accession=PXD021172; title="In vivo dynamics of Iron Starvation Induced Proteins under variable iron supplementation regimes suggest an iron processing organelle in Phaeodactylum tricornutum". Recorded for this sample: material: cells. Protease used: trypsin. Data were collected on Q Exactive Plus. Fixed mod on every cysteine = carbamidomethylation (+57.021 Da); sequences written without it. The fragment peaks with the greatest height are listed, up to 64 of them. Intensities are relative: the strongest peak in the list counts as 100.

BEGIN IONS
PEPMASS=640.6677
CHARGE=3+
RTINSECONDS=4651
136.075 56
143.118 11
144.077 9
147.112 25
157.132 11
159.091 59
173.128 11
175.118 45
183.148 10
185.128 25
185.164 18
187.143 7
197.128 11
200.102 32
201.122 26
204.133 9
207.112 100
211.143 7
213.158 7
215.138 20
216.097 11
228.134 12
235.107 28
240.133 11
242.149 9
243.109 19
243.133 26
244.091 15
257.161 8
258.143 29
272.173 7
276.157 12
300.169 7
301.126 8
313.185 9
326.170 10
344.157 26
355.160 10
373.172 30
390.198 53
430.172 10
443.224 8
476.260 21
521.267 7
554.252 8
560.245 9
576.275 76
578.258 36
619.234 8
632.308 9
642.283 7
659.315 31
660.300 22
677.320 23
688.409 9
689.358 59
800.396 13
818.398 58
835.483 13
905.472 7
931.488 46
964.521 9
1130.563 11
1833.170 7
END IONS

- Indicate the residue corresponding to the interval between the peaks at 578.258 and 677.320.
  Gap of 99.062 observed, consistent with residue mass 99.068 for valine (V).

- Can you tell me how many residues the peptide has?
  The peptide has 16 residues.

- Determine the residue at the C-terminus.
  K (lysine).

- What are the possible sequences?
  SFTNQVLAQLELWNEK - very strong

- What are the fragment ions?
  147.112 → y1
276.157 → y2
390.198 → y3
576.275 → y4
689.358 → y5
818.398 → y6
931.488 → y7
1130.563 → y9
235.107 → b2
578.258 → b5
677.320 → b6
258.143 → y2-H2O
373.172 → y3-NH3
800.396 → y6-H2O
521.267 → y8-H2O^2
560.245 → b5-H2O
659.315 → b6-H2O
660.300 → b6-NH3
207.112 → a2
157.132 → LA-CO internal
185.128 → LA internal
185.164 → VL-CO internal
200.102 → AQ internal
213.158 → VL internal
215.138 → LE-CO internal
216.097 → TN internal
228.134 → QV internal
242.149 → QL internal
243.109 → NQ internal
243.133 → LE internal
244.091 → NE internal
272.173 → LW-CO internal
300.169 → LW internal
301.126 → WN internal
313.185 → LAQ internal
344.157 → TNQ internal
430.172 → WNE internal
443.224 → TNQV internal
159.091 → immonium W